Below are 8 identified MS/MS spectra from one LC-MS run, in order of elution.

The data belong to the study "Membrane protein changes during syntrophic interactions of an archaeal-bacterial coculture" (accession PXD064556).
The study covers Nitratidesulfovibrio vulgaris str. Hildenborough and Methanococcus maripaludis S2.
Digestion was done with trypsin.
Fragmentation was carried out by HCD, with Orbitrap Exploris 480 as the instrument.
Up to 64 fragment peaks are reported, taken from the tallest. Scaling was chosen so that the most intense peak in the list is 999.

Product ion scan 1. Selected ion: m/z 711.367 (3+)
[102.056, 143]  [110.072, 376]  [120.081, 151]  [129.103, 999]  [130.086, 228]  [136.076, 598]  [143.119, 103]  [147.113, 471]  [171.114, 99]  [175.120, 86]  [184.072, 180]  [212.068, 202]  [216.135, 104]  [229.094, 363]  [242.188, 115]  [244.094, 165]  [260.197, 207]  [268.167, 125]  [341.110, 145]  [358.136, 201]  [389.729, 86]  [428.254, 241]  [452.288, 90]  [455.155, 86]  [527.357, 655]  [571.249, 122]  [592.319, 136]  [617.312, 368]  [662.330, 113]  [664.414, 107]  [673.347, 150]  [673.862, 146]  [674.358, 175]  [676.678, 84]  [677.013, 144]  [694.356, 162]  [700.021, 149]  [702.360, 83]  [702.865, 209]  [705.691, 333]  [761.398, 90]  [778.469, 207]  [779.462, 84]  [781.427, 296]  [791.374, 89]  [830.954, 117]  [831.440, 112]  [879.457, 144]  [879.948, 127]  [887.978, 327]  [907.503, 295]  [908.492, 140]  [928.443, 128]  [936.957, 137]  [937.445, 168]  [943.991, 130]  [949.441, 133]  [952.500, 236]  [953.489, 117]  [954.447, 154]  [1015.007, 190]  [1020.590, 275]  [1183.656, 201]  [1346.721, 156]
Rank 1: NNENVSKYYLENHPAVLK
Estimated confidence: 99%
Cleavages seen: 14 of 17
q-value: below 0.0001
Observed mass: 2131.079 Da
Fragment assignments: 102.056 is imm. E, 110.072 is imm. H, 129.103 is y1-18, 130.086 is y1-17, 136.076 is imm. Y, 143.119 is int(AV-28), 147.113 is y1, 171.114 is int(AV), 212.068 is b2-17, 216.135 is int(SK), 229.094 is b2, 242.188 is y2-18, 244.094 is int(NE), 260.197 is y2, 268.167 is int(PAV), 341.110 is b3-17, 358.136 is b3, 389.729 is y7^2, 455.155 is b4-17, 527.357 is y5, 571.249 is b5, 592.319 is y10^2, 664.414 is y6, 673.347 is y17^3, 673.862 is y11^2, 674.358 is y11^2 M+1, 705.691 is p-17^3, 778.469 is y7, 781.427 is y13^2, 830.954 is y14^2, 879.457 is y15-17^2, 887.978 is y15^2, 907.503 is y8, 928.443 is b16-17^2, 936.957 is b16^2, 943.991 is y16-17^2, 949.441 is b8, 952.500 is y16^2, 1020.590 is y9, 1183.656 is y10, 1346.721 is y11

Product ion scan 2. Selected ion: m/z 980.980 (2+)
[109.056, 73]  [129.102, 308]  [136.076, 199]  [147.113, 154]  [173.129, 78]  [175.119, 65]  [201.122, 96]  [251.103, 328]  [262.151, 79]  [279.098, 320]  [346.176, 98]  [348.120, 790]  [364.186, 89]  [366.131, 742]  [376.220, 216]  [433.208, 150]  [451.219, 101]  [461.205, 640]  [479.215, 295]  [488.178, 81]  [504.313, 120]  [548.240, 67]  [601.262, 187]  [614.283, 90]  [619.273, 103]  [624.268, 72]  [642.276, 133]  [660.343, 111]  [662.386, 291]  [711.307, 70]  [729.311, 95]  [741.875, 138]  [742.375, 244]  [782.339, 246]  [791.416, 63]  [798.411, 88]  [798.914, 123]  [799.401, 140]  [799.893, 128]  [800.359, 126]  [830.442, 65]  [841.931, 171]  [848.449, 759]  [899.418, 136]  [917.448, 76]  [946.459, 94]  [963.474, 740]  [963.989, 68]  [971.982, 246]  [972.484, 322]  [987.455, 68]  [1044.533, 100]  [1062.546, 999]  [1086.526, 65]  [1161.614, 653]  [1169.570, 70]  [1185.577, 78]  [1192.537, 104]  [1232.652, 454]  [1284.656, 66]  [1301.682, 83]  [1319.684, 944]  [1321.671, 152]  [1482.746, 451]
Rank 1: DYSLYSAVVDGEGTKTQK
Estimated confidence: 99%
Cleavages seen: 14 of 17
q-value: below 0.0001
Observed mass: 1959.945 Da
Fragment assignments: 129.102 is y1-18, 136.076 is imm. Y, 147.113 is y1, 173.129 is int(SL-28), 201.122 is int(SL), 251.103 is a2, 279.098 is b2, 346.176 is int(YSL-18), 348.120 is b3-18, 364.186 is int(YSL), 366.131 is b3, 376.220 is y3, 451.219 is a4, 461.205 is b4-18, 479.215 is b4, 504.313 is y4, 614.283 is a5, 624.268 is b5-18, 642.276 is b5, 660.343 is y13^2, 662.386 is y6, 711.307 is b6-18, 729.311 is b6, 741.875 is y14^2, 742.375 is y14^2 M+1, 782.339 is b7-18, 791.416 is y7, 798.411 is y15^2, 798.914 is y15^2 M+1, 800.359 is b7, 830.442 is y8-18, 841.931 is y16^2, 848.449 is y8, 899.418 is b8, 946.459 is y9-17, 963.474 is y9, 971.982 is p-18^2, 972.484 is p-18^2 M+1, 1044.533 is y10-18, 1062.546 is y10, 1161.614 is y11, 1232.652 is y12, 1301.682 is y13-18, 1319.684 is y13, 1482.746 is y14
Probable co-eluting peptide: DFTPSEVVVYDKYENR, charge 2, m/z 980.97; its peaks: 175.119 is y1, 548.240 is b5, 987.455 is y7, 1086.526 is y8, 1284.656 is y10

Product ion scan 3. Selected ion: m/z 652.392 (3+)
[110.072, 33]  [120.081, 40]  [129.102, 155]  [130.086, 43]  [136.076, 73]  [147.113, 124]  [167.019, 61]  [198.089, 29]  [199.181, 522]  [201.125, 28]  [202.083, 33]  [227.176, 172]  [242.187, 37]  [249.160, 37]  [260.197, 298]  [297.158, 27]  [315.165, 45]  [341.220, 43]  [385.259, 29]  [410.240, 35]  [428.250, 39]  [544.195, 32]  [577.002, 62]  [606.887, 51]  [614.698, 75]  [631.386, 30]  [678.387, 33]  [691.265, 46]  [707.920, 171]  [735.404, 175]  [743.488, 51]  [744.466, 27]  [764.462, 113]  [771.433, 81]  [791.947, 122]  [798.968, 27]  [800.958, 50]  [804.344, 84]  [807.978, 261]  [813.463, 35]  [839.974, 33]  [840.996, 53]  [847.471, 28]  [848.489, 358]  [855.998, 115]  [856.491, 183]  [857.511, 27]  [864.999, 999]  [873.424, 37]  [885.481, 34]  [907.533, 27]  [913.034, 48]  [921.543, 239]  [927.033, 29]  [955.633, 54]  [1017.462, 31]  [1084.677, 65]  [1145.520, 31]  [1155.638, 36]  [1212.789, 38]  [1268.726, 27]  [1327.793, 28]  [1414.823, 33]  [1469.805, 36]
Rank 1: IINSLSDKEVILRVDLK
Estimated confidence: 99%
Cleavages seen: 12 of 16
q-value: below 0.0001
Observed mass: 1954.154 Da
Fragment assignments: 129.102 is y1-18, 130.086 is y1-17, 147.113 is y1, 199.181 is a2, 201.125 is int(SL), 202.083 is int(NS), 227.176 is b2, 242.187 is y2-18, 260.197 is y2, 297.158 is int(INS-18), 315.165 is int(INS), 341.220 is b3, 410.240 is b4-18, 428.250 is b4, 577.002 is y15^3, 606.887 is y10^2, 614.698 is y16^3, 707.920 is y12^2, 743.488 is y6, 764.462 is y13^2, 798.968 is y14-18^2, 807.978 is y14^2, 839.974 is b15-17^2, 848.489 is b15^2, 855.998 is y15-18^2, 856.491 is y15-17^2, 864.999 is y15^2, 913.034 is y16-17^2, 921.543 is y16^2, 955.633 is y8, 1084.677 is y9, 1327.793 is y11, 1414.823 is y12

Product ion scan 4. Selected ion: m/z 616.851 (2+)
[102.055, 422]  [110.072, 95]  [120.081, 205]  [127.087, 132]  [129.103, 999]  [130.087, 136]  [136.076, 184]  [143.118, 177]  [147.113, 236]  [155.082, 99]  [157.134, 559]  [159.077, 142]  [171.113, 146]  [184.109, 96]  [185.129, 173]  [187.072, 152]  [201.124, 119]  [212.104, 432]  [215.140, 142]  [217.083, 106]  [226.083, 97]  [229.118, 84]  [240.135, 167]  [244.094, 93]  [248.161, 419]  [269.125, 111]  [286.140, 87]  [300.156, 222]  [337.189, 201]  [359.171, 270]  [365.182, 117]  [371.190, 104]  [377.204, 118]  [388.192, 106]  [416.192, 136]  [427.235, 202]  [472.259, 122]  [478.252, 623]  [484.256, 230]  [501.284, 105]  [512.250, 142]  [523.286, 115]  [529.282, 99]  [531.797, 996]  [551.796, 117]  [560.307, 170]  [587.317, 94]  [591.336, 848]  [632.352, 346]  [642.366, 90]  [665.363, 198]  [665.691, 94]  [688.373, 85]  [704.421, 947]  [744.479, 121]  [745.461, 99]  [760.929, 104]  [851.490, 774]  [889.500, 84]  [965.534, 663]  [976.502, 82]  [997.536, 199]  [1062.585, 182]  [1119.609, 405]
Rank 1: LGPNFIITETK
Estimated confidence: 99%
Cleavages seen: 10 of 10
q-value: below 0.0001
Observed mass: 1231.687 Da
Fragment assignments: 102.055 is imm. E, 120.081 is imm. F, 127.087 is int(GP-28), 129.103 is y1-18, 130.087 is y1-17, 143.118 is a2, 147.113 is y1, 155.082 is int(GP), 171.113 is b2, 184.109 is int(PN-28), 212.104 is int(PN), 215.140 is int(IT), 248.161 is y2, 269.125 is int(GPN), 359.171 is int(PNF), 365.182 is b4-17, 377.204 is y3, 416.192 is int(GPNF), 472.259 is int(PNFI), 478.252 is y4, 501.284 is a5, 512.250 is b5-17, 523.286 is y9-17^2, 529.282 is b5, 531.797 is y9^2, 551.796 is y10-17^2, 560.307 is y10^2, 591.336 is y5, 642.366 is b6, 704.421 is y6, 851.490 is y7, 965.534 is y8, 1062.585 is y9, 1119.609 is y10

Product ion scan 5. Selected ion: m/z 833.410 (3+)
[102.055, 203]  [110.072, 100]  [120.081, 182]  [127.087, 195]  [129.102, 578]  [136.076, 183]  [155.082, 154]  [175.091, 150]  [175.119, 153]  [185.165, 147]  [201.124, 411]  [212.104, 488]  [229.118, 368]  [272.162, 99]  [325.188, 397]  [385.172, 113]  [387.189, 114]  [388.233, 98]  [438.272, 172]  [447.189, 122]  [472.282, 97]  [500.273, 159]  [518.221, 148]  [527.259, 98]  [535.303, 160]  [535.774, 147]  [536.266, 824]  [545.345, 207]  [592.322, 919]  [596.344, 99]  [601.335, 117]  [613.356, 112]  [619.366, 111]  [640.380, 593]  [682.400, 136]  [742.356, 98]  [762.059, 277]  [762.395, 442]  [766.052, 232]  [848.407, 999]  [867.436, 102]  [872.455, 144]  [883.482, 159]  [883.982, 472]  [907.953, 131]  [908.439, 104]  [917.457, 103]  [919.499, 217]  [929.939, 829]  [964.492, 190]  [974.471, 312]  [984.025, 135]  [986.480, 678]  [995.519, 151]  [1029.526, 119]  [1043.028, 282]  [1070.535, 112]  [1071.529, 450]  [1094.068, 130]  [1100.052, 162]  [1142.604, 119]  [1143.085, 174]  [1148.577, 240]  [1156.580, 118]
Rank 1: AMPNILYPDELMDKAYNRSEK
Estimated confidence: 90%
Cleavages seen: 9 of 20
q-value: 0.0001
Observed mass: 2497.208 Da
Fragment assignments: 102.055 is imm. E, 129.102 is y1-18, 136.076 is imm. Y, 175.091 is a2, 325.188 is int(PNI), 438.272 is int(PNIL), 527.259 is b5, 601.335 is int(PNILY), 742.356 is y12^2, 766.052 is y19^3, 848.407 is y14^2, 867.436 is y7, 929.939 is y15^2, 986.480 is y16^2, 995.519 is y8, 1043.028 is y17^2, 1100.052 is y18^2, 1148.577 is y19^2

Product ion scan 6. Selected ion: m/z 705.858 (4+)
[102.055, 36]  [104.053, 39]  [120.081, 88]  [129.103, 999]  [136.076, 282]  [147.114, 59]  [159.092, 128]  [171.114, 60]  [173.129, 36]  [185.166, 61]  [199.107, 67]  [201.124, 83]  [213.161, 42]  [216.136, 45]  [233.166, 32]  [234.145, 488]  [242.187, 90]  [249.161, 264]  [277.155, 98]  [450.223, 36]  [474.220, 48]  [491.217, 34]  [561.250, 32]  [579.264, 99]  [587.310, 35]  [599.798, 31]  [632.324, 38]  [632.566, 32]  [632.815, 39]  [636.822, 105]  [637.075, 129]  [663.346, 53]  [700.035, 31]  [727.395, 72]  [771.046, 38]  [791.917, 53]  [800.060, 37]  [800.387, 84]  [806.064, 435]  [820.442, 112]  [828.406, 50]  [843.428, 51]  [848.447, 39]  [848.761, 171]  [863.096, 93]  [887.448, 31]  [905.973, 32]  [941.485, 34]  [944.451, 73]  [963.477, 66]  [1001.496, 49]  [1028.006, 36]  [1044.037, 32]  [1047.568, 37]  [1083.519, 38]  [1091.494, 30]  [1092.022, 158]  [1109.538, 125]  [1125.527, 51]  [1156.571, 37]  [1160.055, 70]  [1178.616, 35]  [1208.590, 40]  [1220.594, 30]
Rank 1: YLKPTYEDDLEKFMNILKETDSK
Estimated confidence: 99%
Cleavages seen: 19 of 22
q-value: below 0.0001
Observed mass: 2819.403 Da
Fragment assignments: 102.055 is imm. E, 104.053 is imm. M, 120.081 is imm. F, 129.103 is y1-18, 136.076 is imm. Y, 147.114 is y1, 171.114 is int(PT-28), 199.107 is int(PT), 216.136 is y2-18, 234.145 is y2, 242.187 is int(LK), 249.161 is a2, 277.155 is b2, 450.223 is y4, 474.220 is int(KETD), 491.217 is int(PTYE), 561.250 is y5-18, 579.264 is y5, 636.822 is y21^4, 637.075 is y21^4 M+1, 663.346 is y11^2, 727.395 is y12^2, 791.917 is y13^2, 806.064 is y20^3, 820.442 is y7, 848.447 is y14^2, 848.761 is y21^3, 863.096 is b21^3, 905.973 is y15^2, 944.451 is b15^2, 963.477 is y16^2, 1028.006 is y17^2, 1047.568 is y9, 1109.538 is y18^2, 1125.527 is b9, 1160.055 is y19^2, 1178.616 is y10, 1208.590 is y20^2, 1220.594 is b10-18

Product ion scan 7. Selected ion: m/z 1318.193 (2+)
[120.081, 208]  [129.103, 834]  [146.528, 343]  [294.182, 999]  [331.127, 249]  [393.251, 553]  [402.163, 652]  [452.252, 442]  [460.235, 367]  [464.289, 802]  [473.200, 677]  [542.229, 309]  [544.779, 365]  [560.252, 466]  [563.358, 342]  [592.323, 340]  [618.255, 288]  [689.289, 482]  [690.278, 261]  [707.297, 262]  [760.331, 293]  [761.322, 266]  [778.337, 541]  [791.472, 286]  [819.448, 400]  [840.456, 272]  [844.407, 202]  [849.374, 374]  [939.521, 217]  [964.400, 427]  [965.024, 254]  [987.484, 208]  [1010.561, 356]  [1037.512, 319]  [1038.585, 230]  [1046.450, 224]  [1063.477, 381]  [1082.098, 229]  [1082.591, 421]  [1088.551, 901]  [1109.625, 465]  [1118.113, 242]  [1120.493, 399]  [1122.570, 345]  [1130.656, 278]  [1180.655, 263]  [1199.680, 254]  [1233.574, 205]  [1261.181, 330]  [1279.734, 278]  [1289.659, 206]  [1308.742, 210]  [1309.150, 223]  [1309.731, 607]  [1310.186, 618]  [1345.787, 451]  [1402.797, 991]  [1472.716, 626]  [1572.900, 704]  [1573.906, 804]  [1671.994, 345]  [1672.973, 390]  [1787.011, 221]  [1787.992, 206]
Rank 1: DTNAASFAADVGIGPTKIDEVVAVFK
Estimated confidence: 99%
Cleavages seen: 18 of 25
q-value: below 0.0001
Observed mass: 2634.371 Da
Fragment assignments: 120.081 is imm. F, 129.103 is y1-18, 294.182 is y2, 331.127 is b3, 393.251 is y3, 402.163 is b4, 464.289 is y4, 473.200 is b5, 542.229 is b6-18, 563.358 is y5, 689.289 is b7-18, 690.278 is b7-17, 707.297 is b7, 760.331 is b8-18, 761.322 is b8-17, 778.337 is b8, 791.472 is y7, 849.374 is b9, 964.400 is b10, 965.024 is y19^2, 987.484 is b20^2, 1038.585 is y20^2, 1046.450 is b11-17, 1063.477 is b11, 1082.098 is y21^2, 1082.591 is y21^2 M+1, 1120.493 is b12, 1130.656 is y10-17, 1233.574 is b13, 1345.787 is y12, 1402.797 is y13, 1572.900 is y15, 1573.906 is y15 M+1, 1671.994 is y16, 1787.011 is y17

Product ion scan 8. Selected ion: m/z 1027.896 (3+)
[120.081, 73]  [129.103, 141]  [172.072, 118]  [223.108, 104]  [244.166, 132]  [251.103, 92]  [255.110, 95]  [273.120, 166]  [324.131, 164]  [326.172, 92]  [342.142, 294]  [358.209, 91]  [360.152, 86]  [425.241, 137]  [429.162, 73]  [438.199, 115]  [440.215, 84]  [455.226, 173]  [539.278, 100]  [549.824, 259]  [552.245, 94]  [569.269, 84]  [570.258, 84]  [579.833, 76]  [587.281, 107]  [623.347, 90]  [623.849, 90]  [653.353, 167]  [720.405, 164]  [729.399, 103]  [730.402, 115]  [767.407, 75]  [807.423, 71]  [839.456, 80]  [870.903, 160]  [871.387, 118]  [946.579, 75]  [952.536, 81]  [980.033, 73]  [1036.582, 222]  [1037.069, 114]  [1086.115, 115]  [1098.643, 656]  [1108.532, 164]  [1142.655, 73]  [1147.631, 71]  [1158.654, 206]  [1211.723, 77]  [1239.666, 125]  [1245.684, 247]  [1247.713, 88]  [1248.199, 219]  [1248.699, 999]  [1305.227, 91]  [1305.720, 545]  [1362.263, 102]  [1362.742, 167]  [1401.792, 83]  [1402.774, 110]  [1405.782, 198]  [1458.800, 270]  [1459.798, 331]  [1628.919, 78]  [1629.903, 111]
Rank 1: NGTSINPDLVIDLTGIGGVSPDLISKFNPK
Estimated confidence: 90%
Cleavages seen: 14 of 29
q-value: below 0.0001
Observed mass: 3080.666 Da
Fragment assignments: 120.081 is imm. F, 129.103 is y1-18, 172.072 is b2, 244.166 is y2, 255.110 is b3-18, 273.120 is b3, 326.172 is int(PDL), 342.142 is b4-18, 358.209 is y3, 360.152 is b4, 425.241 is int(PDLV), 440.215 is int(INPD), 455.226 is b5-18, 569.269 is b6-18, 570.258 is b6-17, 579.833 is y10^2, 587.281 is b6, 623.347 is y11^2, 623.849 is y11^2 M+1, 653.353 is int(PDLVID), 720.405 is y6, 946.579 is y8, 1158.654 is y10, 1245.684 is y11, 1248.199 is y24^2, 1305.227 is y25^2, 1362.742 is b27^2, 1401.792 is y13, 1458.800 is y14, 1459.798 is y14 M+1, 1628.919 is y16